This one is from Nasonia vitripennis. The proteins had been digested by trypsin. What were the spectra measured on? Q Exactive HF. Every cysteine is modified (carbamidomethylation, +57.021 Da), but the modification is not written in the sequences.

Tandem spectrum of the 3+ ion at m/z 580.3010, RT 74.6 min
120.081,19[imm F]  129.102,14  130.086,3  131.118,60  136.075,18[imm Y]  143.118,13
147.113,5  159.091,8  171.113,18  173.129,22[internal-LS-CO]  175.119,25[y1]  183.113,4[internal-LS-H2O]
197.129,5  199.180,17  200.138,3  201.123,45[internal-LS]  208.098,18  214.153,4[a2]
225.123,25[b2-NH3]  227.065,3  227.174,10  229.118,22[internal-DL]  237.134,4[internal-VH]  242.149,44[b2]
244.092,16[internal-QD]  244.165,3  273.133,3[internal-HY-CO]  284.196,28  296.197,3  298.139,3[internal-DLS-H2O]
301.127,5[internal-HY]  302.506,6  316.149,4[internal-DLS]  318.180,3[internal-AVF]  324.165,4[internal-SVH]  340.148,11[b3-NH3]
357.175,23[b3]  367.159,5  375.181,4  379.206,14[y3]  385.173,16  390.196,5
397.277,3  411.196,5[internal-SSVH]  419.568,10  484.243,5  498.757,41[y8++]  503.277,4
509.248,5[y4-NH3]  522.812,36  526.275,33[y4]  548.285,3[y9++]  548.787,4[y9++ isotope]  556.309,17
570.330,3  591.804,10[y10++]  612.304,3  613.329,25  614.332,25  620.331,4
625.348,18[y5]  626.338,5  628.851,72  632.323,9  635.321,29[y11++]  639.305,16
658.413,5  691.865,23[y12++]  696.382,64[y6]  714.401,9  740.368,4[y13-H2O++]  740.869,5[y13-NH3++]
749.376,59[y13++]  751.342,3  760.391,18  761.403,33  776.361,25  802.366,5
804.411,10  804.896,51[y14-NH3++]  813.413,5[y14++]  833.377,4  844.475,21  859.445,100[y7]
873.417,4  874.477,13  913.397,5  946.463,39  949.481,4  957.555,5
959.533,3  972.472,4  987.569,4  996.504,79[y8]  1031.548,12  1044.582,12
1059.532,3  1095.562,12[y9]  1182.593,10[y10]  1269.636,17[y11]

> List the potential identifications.
LQDLSSVHYAVFGFR
Confidence: very high
Probable co-eluting peptide: GILLFGPPGTGK, charge 2, m/z 578.84; its peaks: 147.113 y1, 171.113 b2, 284.196 b3, 397.277 b4, 556.309 y6, 613.329 y7